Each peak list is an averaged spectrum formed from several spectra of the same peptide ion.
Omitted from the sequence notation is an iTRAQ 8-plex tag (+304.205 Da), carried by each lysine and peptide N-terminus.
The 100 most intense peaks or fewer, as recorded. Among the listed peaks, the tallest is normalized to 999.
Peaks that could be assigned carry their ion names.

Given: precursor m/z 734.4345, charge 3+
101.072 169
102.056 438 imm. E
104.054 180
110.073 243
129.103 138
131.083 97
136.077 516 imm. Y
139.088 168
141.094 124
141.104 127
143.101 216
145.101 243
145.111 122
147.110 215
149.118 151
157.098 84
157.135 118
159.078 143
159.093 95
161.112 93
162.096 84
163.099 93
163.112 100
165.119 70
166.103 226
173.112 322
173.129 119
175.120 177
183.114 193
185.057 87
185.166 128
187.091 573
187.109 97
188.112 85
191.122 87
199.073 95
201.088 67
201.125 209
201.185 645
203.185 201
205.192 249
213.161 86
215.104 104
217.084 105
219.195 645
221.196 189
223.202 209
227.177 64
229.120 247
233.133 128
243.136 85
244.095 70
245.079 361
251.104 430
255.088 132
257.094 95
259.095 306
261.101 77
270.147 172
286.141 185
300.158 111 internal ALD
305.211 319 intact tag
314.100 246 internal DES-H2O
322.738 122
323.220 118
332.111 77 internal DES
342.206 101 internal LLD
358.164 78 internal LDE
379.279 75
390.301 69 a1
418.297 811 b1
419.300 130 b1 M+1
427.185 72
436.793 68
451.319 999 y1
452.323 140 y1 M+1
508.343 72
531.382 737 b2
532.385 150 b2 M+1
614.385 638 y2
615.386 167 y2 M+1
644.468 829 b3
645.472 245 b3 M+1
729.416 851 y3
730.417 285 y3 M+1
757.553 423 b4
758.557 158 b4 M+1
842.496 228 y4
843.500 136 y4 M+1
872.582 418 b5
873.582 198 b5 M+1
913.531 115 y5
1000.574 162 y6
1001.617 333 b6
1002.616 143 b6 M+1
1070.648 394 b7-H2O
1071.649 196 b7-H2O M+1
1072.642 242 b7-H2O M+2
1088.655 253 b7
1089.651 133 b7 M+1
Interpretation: LLLLDESLSALDYK - 99%
Mods: only the fixed ones; Molecular formula: C87[13C]14H169N21[15N]2O30; Calculated monoisotopic mass: 2200.2816 Da; Bonds covered: 13 of 13; Protein match: Spermidine/putrescine import ATP-binding protein PotA (potA, P69874); Residues: 168-181; Residues the ladder does not order: none

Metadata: The specimen is from Escherichia coli. Fragmentation = HCD.